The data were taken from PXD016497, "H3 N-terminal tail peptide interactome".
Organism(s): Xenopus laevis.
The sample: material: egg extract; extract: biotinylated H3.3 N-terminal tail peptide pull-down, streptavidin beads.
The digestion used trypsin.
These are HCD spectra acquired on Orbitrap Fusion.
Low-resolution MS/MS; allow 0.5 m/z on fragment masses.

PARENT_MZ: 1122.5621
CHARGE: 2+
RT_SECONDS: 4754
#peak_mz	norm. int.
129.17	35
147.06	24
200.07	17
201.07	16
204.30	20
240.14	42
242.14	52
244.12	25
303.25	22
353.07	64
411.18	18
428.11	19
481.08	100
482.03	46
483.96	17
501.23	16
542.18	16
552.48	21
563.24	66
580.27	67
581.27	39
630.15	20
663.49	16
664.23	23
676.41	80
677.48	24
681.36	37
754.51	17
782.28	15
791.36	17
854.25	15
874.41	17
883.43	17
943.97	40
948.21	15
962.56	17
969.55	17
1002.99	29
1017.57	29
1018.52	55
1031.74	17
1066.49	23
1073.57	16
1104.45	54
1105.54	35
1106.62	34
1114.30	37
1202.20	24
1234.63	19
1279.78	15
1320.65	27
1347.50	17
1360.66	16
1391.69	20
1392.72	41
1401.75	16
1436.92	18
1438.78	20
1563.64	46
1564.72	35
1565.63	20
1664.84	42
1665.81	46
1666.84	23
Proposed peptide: (pyro)-QQLQVTGDASESPEDIFIRK (0.99)
Modifications: cyclisation to pyroglutamate on the N-terminus | Elemental formula: C97H154N26O35 | Calculated monoisotopic mass: 2243.1070 Da | Intensity explained: 52% | Bonds covered: 14 of 19 | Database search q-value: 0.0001 | Order taken from the database: Q1-Q2, G7-D8, S10-E11, P13-E14, F17-I18
Ion assignments:
147.06  y1 +K
303.25  y2 +R
563.24  y4 +FI
676.41  y5 +I
791.36  y6 +D
1017.57  y8 +PE
1104.45  y9 +S
1320.65  y11 +SE
1391.69  y12 +A
1563.64  y14 +GD
782.28  y14++
1664.84  y15 +T
1002.99  y18++ +LQV
240.14  b2 +(pyro)-QQ
353.07  b3 +L
481.08  b4 +Q
580.27  b5 +V
681.36  b6 +T
129.17  y1-H2O
663.49  b6-H2O
664.23  b6-NH3
677.48  y5 13C
1105.54  y9 13C
1564.72  y14 13C
1665.81  y15 13C